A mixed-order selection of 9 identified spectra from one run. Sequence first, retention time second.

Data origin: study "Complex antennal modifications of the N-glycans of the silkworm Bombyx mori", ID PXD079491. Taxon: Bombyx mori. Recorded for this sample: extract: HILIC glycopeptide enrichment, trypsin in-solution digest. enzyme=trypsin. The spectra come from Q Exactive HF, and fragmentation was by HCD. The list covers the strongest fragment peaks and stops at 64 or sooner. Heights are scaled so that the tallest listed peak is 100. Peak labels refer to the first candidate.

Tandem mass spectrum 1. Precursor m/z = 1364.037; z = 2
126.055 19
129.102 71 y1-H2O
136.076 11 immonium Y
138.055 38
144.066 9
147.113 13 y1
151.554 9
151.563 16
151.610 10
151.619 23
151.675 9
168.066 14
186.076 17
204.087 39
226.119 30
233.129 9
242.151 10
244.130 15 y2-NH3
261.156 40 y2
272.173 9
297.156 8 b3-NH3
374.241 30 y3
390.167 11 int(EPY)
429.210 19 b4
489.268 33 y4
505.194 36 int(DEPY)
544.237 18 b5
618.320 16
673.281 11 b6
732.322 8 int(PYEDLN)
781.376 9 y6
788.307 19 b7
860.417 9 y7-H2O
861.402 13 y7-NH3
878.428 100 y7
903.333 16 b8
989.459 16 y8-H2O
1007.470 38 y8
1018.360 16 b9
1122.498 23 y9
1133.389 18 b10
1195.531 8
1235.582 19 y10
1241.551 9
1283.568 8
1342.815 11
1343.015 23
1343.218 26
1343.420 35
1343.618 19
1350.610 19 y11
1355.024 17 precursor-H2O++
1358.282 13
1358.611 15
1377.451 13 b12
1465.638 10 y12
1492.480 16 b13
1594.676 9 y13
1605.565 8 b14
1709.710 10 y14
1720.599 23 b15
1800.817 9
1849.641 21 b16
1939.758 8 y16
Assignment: ANKDDEDDDDEDDLDEPYEDLNK
Confidence in the match: 99%
Recorded at 97.7 min

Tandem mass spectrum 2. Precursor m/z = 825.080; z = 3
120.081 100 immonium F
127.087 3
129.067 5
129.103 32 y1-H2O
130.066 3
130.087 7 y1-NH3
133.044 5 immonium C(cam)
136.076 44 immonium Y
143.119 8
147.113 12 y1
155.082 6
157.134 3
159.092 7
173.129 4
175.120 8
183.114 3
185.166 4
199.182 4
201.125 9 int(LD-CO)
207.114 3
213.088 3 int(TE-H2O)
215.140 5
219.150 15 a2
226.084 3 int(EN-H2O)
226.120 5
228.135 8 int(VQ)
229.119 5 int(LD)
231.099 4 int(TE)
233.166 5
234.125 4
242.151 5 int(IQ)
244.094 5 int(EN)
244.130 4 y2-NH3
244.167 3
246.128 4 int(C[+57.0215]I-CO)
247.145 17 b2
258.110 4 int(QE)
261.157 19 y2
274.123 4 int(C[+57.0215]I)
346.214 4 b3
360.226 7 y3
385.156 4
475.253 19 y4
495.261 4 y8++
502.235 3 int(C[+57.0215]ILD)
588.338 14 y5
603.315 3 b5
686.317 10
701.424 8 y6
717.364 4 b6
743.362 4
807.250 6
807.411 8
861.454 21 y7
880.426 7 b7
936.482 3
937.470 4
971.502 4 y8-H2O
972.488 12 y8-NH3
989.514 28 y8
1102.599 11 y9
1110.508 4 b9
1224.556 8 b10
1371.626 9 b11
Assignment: VFVQENYTENFIQC[+57.0215]ILDVNK
Confidence in the match: 99%
Recorded at 218.7 min

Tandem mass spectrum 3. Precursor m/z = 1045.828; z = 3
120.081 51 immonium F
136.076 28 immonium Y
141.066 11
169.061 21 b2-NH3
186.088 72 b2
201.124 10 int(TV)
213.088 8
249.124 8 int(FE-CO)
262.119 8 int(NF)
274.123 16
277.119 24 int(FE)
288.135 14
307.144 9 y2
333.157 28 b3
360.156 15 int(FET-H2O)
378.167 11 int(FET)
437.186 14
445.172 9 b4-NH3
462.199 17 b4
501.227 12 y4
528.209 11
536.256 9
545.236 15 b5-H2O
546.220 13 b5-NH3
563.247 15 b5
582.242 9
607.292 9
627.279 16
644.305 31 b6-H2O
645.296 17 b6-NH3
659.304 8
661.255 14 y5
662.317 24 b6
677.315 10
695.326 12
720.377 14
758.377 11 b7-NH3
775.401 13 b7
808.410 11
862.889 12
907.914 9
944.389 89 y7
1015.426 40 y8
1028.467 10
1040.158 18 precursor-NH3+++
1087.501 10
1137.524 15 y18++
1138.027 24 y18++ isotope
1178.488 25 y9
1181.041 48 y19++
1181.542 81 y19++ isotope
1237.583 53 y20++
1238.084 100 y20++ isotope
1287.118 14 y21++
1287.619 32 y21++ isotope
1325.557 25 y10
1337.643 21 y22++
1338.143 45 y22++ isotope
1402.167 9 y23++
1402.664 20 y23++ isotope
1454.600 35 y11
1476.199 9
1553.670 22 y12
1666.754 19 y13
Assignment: ANFETVISTTEYILVEFYAPWC[+57.0215]GHC[+57.0215]K
Confidence in the match: 99%
Recorded at 219.6 min

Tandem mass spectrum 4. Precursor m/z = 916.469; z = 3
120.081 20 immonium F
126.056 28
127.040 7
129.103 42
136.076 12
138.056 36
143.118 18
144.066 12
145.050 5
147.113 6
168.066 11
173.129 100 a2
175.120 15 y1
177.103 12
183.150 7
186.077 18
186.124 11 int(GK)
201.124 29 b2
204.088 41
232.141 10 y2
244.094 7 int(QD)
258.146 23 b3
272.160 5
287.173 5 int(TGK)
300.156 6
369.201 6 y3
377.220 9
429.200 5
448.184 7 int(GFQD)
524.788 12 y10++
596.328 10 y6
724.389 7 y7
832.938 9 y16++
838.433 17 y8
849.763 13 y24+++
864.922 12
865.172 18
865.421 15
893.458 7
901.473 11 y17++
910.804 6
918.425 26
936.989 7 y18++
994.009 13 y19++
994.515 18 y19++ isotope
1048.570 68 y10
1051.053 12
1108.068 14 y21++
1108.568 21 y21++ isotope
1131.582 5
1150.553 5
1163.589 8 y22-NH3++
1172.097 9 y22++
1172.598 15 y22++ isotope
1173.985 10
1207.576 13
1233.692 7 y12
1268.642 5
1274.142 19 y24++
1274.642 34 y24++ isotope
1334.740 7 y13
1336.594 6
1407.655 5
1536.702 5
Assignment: TVGFQDINAHAC[+57.0215]VTGKPINQGGIHGR
Confidence in the match: 99%
Recorded at 91.3 min

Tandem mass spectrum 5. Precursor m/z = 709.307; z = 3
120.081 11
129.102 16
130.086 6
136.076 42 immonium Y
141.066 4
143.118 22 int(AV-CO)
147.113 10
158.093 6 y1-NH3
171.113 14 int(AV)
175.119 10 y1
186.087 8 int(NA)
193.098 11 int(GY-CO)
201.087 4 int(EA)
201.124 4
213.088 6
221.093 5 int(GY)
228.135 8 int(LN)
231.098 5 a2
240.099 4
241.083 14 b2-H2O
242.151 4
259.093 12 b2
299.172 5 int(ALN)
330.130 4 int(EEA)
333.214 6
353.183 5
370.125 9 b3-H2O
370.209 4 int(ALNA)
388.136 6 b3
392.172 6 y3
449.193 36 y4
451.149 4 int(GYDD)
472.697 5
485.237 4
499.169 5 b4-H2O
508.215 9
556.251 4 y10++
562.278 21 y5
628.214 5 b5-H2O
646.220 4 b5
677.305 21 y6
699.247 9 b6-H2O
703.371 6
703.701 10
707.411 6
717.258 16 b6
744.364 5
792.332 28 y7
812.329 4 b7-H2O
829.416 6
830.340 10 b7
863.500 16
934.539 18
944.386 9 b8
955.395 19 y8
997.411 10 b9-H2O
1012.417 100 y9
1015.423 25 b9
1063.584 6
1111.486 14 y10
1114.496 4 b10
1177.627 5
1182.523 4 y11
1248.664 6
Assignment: EEEEEALNAVGYDDIGGC[+57.0215]R
Confidence in the match: 99%
Recorded at 114.1 min

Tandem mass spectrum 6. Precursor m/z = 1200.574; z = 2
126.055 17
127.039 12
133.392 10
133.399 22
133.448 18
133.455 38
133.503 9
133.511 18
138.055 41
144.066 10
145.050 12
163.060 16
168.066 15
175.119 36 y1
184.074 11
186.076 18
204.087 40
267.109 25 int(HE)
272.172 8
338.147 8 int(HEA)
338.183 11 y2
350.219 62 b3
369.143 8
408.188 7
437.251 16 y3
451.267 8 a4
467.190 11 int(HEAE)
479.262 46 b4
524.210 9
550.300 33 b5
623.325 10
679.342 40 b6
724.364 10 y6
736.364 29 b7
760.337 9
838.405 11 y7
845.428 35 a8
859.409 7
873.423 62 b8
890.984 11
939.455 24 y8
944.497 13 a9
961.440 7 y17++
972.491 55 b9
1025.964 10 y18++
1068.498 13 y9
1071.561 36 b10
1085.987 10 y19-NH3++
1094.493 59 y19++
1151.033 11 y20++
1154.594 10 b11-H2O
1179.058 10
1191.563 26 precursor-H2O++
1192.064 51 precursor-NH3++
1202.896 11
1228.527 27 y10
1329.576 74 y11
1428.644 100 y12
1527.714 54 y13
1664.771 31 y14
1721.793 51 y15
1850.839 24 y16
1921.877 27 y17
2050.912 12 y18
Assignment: VLHEAEGHVVTC[+57.0215]ETNTGEVYR
Confidence in the match: 99%
Recorded at 66.7 min

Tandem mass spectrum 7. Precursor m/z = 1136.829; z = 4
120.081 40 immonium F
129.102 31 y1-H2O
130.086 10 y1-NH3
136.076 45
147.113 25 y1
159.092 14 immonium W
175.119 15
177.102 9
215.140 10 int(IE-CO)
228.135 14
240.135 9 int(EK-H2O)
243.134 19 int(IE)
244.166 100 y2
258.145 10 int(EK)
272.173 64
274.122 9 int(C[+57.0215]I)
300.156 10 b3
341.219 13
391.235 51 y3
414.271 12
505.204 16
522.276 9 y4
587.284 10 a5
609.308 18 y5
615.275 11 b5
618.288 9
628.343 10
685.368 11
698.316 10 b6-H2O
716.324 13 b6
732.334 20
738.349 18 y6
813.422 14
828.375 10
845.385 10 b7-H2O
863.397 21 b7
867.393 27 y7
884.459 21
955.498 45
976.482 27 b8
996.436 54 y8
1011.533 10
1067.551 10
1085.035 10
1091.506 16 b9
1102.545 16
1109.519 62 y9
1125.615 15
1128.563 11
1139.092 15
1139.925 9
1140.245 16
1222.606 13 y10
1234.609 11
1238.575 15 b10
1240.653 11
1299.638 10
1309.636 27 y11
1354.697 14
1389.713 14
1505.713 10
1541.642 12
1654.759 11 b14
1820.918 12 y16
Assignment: EGIEWTFIDFGMDLLAC[+57.0215]IELIEKPMGILSILEEESMFPK
Confidence in the match: 98%
Recorded at 221.6 min

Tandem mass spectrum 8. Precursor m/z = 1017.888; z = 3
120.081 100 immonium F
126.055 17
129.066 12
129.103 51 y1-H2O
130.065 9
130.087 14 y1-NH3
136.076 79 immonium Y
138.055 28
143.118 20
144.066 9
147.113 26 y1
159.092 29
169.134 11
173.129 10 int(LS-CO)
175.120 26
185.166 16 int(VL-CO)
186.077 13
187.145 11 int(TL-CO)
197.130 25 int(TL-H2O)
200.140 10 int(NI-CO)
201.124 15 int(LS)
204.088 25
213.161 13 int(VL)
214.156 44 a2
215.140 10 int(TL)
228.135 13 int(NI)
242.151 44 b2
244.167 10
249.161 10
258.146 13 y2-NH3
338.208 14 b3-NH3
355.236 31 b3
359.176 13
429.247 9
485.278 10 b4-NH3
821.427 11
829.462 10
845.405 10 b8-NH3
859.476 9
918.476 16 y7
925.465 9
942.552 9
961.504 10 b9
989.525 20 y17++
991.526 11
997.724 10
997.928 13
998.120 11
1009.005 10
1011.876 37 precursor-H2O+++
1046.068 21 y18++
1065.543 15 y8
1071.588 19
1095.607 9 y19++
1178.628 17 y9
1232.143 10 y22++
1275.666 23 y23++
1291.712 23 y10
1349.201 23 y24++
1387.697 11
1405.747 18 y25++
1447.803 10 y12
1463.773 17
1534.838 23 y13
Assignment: QLLFSSDAVLSENISGVILFHETLYQK
Confidence in the match: 99%
Recorded at 217.3 min

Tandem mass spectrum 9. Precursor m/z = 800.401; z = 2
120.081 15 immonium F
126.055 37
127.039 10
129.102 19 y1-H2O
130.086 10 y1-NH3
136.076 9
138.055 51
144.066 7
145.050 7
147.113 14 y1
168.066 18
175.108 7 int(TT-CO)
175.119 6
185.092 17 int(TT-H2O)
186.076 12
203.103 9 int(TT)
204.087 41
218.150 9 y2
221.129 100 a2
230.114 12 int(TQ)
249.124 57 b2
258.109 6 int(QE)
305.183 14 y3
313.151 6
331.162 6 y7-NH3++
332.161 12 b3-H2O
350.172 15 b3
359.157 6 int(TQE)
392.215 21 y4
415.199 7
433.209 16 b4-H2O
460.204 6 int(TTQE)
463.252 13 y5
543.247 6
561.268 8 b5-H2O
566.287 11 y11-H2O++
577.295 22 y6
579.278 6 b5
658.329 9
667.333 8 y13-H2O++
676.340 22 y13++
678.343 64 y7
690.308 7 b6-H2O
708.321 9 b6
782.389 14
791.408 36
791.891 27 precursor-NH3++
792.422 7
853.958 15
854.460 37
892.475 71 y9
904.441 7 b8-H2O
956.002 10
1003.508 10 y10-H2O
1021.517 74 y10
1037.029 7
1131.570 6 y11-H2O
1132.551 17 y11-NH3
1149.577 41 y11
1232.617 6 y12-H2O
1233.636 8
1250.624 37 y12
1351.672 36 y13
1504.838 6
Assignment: TFTTQETITNASSAK
Confidence in the match: 99%
Recorded at 73.5 min